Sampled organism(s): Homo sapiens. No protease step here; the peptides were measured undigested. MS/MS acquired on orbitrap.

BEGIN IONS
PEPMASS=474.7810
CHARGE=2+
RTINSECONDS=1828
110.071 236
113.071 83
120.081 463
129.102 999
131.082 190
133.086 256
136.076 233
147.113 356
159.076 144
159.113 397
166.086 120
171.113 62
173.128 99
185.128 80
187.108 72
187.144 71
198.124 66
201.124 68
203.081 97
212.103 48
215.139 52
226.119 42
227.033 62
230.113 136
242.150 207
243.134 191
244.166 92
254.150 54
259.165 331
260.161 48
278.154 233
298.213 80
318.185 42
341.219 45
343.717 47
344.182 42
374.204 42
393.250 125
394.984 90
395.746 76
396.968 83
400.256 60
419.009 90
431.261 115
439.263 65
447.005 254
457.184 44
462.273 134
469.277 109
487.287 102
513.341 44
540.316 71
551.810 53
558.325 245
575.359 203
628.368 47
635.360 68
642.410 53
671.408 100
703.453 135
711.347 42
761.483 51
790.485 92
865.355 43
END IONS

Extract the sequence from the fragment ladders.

The 2+ precursor at m/z 474.7810 corresponds to a neutral mass of 947.547 Da.

y series, read from the C-terminus, starting from water plus a proton (19.018):
y1 147.113: +128.095 = K
y2 278.154: +131.041 = M
y4 462.273: +184.119 = maybe A + L/I; order not shown
y5 575.359: +113.086 = L/I
y6 703.453: +128.094 = K
y7 790.485: +87.032 = S
Step from the final y ion to the whole peptide (MH+): 158.07 = maybe A + S, or G + T; order not shown

Reading from the N-terminal end, the b series starts at a proton (1.007):
b2 159.076: +158.069 = maybe A + S, or G + T; order not shown
b4 374.204: +215.128 = maybe K + S; order not shown
b5 487.287: +113.083 = L/I
b6 558.325: +71.038 = A
b7 671.408: +113.083 = L/I
Beyond the last b ion, up to the whole peptide (MH+, less water): 259.14 = maybe K + M; order not shown

Partial sequence: [gap 158.069]SKLALMK. L = Leu or Ile.

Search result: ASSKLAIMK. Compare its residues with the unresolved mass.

- AS: calculated 158.069, observed 158.069
Calculated mass 947.547 Da; observed 947.547 Da.

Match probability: 99%
Assignments:
* 129.10 = y(1)-H2O
* 131.08 = a(2)
* 147.11 = y(1)
* 159.08 = b(2)
* 278.15 = y(2)
* 298.21 = internal LAI
* 343.72 = y(6)-NH3(2+)
* 374.20 = b(4)
* 395.75 = y(7)(2+)
* 400.26 = internal SKLA
* 439.26 = y(8)(2+)
* 462.27 = y(4)
* 469.28 = b(5)-H2O
* 487.29 = b(5)
* 540.32 = b(6)-H2O
* 558.33 = b(6)
* 575.36 = y(5)
* 671.41 = b(7)
* 703.45 = y(6)
* 790.49 = y(7)